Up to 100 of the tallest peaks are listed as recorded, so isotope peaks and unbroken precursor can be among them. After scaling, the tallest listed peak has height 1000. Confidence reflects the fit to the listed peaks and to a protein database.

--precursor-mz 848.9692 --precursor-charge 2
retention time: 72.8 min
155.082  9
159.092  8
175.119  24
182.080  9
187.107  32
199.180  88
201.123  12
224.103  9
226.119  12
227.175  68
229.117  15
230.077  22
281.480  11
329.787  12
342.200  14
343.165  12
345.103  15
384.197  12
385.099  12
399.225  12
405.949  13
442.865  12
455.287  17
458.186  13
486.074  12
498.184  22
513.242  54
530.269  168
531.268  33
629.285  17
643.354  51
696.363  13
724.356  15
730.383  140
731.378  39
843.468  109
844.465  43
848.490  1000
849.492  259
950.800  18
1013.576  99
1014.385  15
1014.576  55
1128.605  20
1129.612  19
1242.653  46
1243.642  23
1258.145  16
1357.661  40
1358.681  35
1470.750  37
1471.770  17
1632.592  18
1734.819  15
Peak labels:
175.119: y1 +R
530.269: y5
643.354: y6 +L
730.383: y7 +S
843.468: y8 +L
1013.576: y10 +GL
1128.605: y11 +D
1242.653: y12 +N
1357.661: y13 +D
1470.750: y14 +L
227.175: b2 +LL
455.287: b4 +LD
513.242: y5-NH3
724.356: b7-NH3
199.180: a2
201.123: int. LS
229.117: int. LD
230.077: int. DN
342.200: int. LLD
345.103: int. DND
399.225: int. DGLL
458.186: int. LDND
531.268: y5 M+1
844.465: y8 M+1
1014.576: y10 M+1
1129.612: y11 M+1
Possible identities:
#1 LLLDNDGLLSLPSGNR (good, 90%)
Modified residues: none | Calculated monoisotopic mass: 1695.9155 Da | Mass error: +4.9 ppm | Backbone bonds with an ion: 10 of 15 | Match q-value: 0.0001 | Protein match: AP-2 complex subunit mu (MMYC01_206846, A0A175VY49) | Neutral mass: 1695.924 Da | Order not shown by the fragments: G7-L8, P12-N15

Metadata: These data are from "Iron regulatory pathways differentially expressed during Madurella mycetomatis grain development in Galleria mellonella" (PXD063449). The sample under study is from Madurella mycetomatis. Madurella mycetomatis grain formation was studied in a Galleria mellonella larval infection model by transcriptomics. The digesting enzyme was trypsin. Tandem mass spectra were obtained on Q Exactive by means of HCD fragmentation.